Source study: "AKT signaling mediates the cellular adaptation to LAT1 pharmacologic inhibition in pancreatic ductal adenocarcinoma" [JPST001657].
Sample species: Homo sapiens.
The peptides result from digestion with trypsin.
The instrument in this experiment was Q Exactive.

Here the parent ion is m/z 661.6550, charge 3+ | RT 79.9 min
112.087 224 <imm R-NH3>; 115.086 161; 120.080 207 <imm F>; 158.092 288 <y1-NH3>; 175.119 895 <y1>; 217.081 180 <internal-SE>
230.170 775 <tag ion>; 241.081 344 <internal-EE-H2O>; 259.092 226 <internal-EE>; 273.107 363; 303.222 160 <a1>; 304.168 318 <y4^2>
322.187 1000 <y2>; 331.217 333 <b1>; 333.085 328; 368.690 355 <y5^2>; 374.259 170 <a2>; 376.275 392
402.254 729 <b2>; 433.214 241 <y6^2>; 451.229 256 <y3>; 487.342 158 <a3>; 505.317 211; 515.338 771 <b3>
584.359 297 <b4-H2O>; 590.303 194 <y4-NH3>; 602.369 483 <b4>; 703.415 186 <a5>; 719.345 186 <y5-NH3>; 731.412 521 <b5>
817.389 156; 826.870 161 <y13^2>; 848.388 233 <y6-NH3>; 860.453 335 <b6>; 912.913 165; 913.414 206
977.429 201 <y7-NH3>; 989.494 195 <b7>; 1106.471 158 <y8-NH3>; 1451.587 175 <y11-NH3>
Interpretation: (+229.16)-TALSEEEEEEREFR
Conf.: secure
PTMs: a TMT 6/10/11-plex tag on the N-terminus | Calculated mass: 1981.9432 Da | Precursor mass error: +0.0 ppm | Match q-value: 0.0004 | Protein match: Midasin (MDN1, Q9NU22) | Measured neutral mass: 1981.943 Da